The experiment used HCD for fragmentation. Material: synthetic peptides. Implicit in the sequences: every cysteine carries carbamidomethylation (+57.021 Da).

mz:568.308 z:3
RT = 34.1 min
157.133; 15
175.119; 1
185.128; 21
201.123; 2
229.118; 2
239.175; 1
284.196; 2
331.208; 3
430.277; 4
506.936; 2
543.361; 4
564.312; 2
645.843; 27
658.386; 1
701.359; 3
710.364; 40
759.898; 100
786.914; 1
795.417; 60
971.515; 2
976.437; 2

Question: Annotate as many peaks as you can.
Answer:
175.119  y1 +R
331.208  y3 +GV
430.277  y4 +V
543.361  y5 +I
658.386  y6 +D
971.515  y9 +PSE
564.312  y10^2 +R
645.843  y11^2 +Y
710.364  y12^2 +E
759.898  y13^2 +V
506.936  y13^3
795.417  y14^2 +A
185.128  b2 +IA
284.196  b3 +V
701.359  y12-18^2
157.133  a2
201.123  int(VE-28)
229.118  int(VE)

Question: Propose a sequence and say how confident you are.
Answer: IAVEYRPSEDIVGVR
Posterior probability: 99%
Next best: none